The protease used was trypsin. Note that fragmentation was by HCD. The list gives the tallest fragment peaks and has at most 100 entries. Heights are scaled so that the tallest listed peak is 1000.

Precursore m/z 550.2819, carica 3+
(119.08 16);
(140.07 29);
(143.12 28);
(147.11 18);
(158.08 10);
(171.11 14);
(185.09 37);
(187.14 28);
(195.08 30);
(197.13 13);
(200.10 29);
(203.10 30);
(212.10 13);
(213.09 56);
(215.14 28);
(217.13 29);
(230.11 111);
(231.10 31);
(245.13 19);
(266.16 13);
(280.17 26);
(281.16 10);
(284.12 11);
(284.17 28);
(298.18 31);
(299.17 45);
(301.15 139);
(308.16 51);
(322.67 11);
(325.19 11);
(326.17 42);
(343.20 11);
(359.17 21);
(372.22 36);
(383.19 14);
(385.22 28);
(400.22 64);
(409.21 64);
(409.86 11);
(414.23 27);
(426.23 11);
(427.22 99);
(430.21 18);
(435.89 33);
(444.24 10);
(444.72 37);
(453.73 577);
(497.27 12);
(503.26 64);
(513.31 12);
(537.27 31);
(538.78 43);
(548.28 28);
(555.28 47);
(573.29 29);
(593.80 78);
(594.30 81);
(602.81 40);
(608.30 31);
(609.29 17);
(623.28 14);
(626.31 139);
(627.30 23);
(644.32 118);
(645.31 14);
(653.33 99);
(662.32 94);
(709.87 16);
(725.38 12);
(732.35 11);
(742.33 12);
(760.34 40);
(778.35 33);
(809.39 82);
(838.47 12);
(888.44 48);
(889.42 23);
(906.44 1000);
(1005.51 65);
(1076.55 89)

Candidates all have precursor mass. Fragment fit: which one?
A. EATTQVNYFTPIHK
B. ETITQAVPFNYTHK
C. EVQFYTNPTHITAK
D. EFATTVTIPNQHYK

Choice B (ETITQAVPFNYTHK). b and y ion matches: 2 for A, 18 for B, 2 for C and 1 for D.

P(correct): 0.99
Assignments: 147.11 y1; 284.17 y2; 385.22 y3; 548.28 y4; 662.32 y5; 809.39 y6; 906.44 y7; 453.73 y7++; 1005.51 y8; 503.26 y8++; 1076.55 y9; 538.78 y9++; 602.81 y10++; 653.33 y11++; 435.89 y11+++; 709.87 y12++; 231.10 b2; 573.29 b5; 644.32 b6; 266.16 y2-H2O; 888.44 y7-H2O; 889.42 y7-NH3; 444.72 y7-H2O++; 593.80 y10-H2O++; 594.30 y10-NH3++; 213.09 b2-H2O; 326.17 b3-H2O; 427.22 b4-H2O; 555.28 b5-H2O; 626.31 b6-H2O; 725.38 b7-H2O; 203.10 a2; 143.12 int AV-CO; 171.11 int AV; 187.14 int TI-CO; 197.13 int VP; 200.10 int QA; 212.10 int TQ-H2O; 215.14 int TI; 217.13 int PF-CO; 230.11 int TQ; 245.13 int PF; 299.17 int QAV; 301.15 int TQA; 325.19 int ITQ-H2O; 343.20 int ITQ; 359.17 int PFN; 400.22 int TQAV; 414.23 int ITQA; 444.24 int TITQ; 623.28 int PFNYT; 760.34 int PFNYTH